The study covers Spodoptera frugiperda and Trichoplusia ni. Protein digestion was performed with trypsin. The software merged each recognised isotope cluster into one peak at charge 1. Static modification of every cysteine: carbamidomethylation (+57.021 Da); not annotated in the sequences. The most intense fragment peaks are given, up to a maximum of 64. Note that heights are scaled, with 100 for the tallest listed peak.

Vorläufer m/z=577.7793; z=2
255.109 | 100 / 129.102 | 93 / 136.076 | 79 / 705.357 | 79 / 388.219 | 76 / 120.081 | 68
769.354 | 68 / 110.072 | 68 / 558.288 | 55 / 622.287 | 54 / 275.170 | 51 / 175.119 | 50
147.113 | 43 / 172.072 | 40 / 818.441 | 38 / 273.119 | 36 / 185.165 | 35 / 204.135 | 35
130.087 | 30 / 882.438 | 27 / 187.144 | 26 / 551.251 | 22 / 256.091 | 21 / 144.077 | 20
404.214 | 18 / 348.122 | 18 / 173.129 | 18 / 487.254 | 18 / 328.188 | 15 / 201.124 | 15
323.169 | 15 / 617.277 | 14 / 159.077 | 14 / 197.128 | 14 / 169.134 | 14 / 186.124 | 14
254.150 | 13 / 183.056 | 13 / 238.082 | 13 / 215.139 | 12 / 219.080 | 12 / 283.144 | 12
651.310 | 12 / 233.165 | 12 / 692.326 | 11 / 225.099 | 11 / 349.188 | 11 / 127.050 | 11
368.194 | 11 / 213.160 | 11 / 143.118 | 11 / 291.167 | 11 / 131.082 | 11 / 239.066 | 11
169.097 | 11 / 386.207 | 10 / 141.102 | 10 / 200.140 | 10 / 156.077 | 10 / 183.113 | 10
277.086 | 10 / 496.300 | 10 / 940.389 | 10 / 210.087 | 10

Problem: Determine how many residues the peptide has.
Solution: 11 amino acid residues.

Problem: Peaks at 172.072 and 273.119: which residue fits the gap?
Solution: Gap 101.047: threonine (T), residue mass 101.048.

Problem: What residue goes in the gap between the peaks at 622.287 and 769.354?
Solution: With a residue mass of 147.068, phenylalanine (F) matches the gap of 147.067.

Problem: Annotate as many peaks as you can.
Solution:
mz,ion
147.113,y1 +K
204.135,y2 +G
275.170,y3 +A
404.214,y4 +E
551.251,y5 +M(+15.99)
622.287,y6 +A
769.354,y7 +F
882.438,y8 +L
172.072,b2 +NG
273.119,b3 +T
386.207,b4 +L
129.102,y1-H2O
130.087,y1-NH3
186.124,y2-H2O
487.254,y5-CH4SO
558.288,y6-CH4SO
705.357,y7-CH4SO
818.441,y8-CH4SO
255.109,b3-H2O
256.091,b3-NH3
368.194,b4-H2O
144.077,a2
348.122,int(AM(+15.99)E)
120.081,imm(F)

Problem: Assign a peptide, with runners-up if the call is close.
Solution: NGTLFAM(+15.99)EAGK, probability 0.99

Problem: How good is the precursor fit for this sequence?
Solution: Calculated m/z 577.7792 implies an error of +0.2 ppm.

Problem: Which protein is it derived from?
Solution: Large ribosomal subunit protein bL27m (SFRICE_000001, A0A2H1VGX0, Spodoptera frugiperda), residues 78 to 88; the same sequence is also encoded elsewhere (other genes: 1).

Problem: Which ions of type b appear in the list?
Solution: b2, b3 and b4.

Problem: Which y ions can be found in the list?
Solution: y1, y2, y3, y4, y5, y6, y7 and y8.